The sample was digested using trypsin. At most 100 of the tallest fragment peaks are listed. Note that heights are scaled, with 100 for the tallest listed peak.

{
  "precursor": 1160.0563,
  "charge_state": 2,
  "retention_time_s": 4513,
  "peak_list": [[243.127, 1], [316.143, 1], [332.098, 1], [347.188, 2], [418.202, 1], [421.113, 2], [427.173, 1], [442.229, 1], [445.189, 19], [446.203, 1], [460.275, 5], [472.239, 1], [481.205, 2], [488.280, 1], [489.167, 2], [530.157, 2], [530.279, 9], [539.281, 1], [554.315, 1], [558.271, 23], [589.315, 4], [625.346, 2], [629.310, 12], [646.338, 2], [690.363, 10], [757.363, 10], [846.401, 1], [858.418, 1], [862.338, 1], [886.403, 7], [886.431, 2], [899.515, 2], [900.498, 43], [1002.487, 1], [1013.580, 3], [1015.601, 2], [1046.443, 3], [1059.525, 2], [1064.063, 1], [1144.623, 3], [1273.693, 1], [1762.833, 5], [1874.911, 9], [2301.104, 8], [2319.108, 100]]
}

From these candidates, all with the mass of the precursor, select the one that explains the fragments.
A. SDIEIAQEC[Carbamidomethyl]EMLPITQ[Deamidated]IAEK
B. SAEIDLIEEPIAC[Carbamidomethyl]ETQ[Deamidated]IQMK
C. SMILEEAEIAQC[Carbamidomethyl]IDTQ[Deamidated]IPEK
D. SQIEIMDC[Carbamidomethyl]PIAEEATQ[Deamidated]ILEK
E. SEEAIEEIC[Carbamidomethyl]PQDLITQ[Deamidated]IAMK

Choice A (SDIEIAQEC[Carbamidomethyl]EMLPITQ[Deamidated]IAEK).

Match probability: 99%
Interpreted peaks: 316.143 is b3 | 347.188 is y3 | 427.173 is b4-H2O | 442.229 is internal-EIAQ | 445.189 is b4 | 460.275 is y4 | 530.279 is a5 | 554.315 is internal-PITQ[Deamidated]I | 558.271 is b5 | 589.315 is y5 | 629.310 is b6 | 690.363 is y6 | 757.363 is b7 | 858.418 is a8 | 886.403 is b8 | 900.498 is y8 | 1002.487 is y17 2+ | 1013.580 is y9 | 1046.443 is b9 | 1144.623 is y10 | 1874.911 is y16